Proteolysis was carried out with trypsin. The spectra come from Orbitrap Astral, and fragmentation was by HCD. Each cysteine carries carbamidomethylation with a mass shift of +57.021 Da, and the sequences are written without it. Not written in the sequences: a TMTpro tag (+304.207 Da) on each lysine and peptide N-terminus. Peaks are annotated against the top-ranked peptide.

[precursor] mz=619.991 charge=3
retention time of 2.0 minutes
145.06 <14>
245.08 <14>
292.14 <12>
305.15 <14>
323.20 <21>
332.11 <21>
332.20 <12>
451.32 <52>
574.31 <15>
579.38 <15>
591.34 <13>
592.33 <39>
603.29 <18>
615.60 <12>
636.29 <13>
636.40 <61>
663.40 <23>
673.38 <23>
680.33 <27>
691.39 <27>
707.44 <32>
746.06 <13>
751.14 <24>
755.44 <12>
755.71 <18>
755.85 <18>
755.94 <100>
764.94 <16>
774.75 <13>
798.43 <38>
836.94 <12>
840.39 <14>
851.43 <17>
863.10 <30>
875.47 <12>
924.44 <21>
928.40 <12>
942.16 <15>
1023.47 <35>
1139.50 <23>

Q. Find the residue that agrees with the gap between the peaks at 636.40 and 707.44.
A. A residue mass of 71.04, that of alanine (A), matches the observed gap of 71.04.

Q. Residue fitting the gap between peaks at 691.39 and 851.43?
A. The interval measures 160.04 and matches cysteine (C) with carbamidomethylation, residue mass 160.03.

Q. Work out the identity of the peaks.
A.
451.32 y1
579.38 y2
636.40 y3
707.44 y4
592.33 b3
691.39 b4
851.43 b5
1023.47 b7
574.31 b3-H2O
673.38 b4-H2O

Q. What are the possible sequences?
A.
1. AESVCDGQAGQK [confident]